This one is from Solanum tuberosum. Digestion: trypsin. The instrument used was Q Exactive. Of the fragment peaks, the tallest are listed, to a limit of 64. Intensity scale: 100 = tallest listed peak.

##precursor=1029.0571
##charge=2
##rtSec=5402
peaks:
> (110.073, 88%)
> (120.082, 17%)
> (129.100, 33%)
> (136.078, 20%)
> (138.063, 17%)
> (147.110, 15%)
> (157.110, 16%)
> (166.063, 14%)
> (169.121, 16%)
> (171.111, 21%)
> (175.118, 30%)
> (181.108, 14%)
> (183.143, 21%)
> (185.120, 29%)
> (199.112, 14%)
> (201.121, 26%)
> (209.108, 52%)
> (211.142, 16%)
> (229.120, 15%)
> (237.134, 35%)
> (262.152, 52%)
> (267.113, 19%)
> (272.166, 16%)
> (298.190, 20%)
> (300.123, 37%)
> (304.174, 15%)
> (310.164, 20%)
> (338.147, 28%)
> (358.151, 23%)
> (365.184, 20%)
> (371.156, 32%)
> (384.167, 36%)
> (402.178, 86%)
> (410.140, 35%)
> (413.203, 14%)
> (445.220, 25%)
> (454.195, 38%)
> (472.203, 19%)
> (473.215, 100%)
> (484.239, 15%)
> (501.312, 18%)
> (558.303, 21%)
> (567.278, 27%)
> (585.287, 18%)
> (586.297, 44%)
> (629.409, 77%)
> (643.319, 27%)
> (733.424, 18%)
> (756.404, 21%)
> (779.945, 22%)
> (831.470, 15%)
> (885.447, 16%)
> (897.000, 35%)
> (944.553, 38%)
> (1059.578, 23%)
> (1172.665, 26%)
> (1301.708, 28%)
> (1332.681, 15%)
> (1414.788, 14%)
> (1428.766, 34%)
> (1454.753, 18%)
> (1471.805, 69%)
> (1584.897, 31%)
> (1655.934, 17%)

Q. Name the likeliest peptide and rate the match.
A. YTHALGLELDLSDKGLGVR 0.99

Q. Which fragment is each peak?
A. y_1 +R = 175.118, y_5 = 501.312, y_6 +K = 629.409, y_8 +SD = 831.470, y_9 +L = 944.553, y_10 +D = 1059.578, y_11 +L = 1172.665, y_12 +E = 1301.708, y_13 +L = 1414.788, y_14 +G = 1471.805, y_15 +L = 1584.897, y_16 +A = 1655.934, y_17++ +H = 897.000, b_3 +YTH = 402.178, b_4 +A = 473.215, b_5 +L = 586.297, b_6 +G = 643.319, b_7 +L = 756.404, b_8 +E = 885.447, y_1-H2O = 157.110, b_3-H2O = 384.167, a_4 = 445.220, a_5 = 558.303, int(LG) = 171.111, int(LD) = 229.120, imm. H = 110.073, imm. Y = 136.078

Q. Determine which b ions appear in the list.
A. b3, b4, b5, b6, b7 and b8.

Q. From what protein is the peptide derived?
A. Glutaredoxin-dependent peroxiredoxin (M1A288), residues 108 to 126 (not unique: other genes encoding it, 2).

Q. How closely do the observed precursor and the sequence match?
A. From the calculated m/z, 1029.0549, an error of +2.1 ppm follows.